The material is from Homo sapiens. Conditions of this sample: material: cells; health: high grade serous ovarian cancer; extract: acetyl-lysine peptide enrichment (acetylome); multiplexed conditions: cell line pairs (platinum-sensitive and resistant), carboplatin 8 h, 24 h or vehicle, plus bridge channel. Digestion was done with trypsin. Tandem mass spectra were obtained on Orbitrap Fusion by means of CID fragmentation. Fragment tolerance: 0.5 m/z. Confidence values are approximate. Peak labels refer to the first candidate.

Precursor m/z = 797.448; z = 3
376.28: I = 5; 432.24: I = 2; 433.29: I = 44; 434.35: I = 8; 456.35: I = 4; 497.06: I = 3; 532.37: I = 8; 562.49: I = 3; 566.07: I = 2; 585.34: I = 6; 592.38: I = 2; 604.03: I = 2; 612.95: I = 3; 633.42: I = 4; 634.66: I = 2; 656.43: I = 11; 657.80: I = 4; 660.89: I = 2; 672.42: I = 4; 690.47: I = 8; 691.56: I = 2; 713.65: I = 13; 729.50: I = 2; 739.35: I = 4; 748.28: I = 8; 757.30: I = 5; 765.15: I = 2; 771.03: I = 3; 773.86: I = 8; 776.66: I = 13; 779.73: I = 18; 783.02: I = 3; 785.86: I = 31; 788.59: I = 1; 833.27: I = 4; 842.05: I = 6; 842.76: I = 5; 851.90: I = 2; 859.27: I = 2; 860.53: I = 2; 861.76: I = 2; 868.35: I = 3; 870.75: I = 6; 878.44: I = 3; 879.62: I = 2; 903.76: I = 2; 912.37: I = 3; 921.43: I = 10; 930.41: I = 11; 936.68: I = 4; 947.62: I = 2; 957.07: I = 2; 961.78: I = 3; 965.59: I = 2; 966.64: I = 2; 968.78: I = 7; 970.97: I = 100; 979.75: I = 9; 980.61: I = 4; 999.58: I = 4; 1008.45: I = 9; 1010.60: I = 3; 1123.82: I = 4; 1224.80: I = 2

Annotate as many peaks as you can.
{"376.28": "y1 +K(tmt)", "433.29": "y2 +G", "532.37": "y3 +V", "633.42": "y4 +T", "690.47": "y5 +G", "878.44": "y7 +ST", "965.59": "y8 +S", "585.34": "b3 +(tmt)-NLQ", "656.43": "b4 +A", "1010.60": "b7 +PSK(ac)", "1123.82": "b8 +L", "562.49": "b8 2+", "612.95": "b9 2+ +T", "713.65": "b11 2+ +NS", "930.41": "b16 2+", "979.75": "b17 2+ +V", "1008.45": "b18 2+ +G", "672.42": "y5-H2O", "660.89": "b10-H2O 2+", "921.43": "b16-H2O 2+ or b16-NH3 2+", "970.97": "b17-NH3 2+ or b17-H2O 2+", "434.35": "y2 iso1", "691.56": "y5 iso1", "879.62": "y7 iso1"}

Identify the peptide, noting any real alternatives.
(tmt)-NLQAPSK(ac)LTNSSSTGTVGK(tmt), confident

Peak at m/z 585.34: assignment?
Identity of m/z 585.34: b3 - the first 3 residues (NLQ), charge 1+.

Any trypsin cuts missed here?
No missed cleavages.